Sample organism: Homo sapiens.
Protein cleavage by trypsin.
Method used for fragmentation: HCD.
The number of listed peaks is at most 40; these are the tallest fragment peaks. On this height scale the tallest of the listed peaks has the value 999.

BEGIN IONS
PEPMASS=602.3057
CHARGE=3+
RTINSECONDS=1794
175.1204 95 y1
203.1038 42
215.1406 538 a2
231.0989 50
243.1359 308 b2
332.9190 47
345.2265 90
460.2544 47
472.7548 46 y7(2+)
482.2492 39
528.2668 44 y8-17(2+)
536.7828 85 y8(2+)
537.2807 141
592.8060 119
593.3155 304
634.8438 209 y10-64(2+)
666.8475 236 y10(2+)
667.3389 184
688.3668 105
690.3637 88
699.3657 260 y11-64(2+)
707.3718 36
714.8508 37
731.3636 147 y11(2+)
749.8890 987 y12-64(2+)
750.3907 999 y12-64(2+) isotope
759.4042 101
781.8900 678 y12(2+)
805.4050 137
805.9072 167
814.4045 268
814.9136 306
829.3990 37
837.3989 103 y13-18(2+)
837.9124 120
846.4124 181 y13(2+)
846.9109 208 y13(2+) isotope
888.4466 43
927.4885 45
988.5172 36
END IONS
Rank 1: LETEM(+15.99)LQLQEENRR, very high
Modifications: oxidation on M5
Formula: C73H125N23O28S
Error: +9.3 ppm
Intensity explained: 66%
From protein: Kinesin-like protein KIF12 (KIF12, Q96FN5)
Neutral mass: 1803.895 Da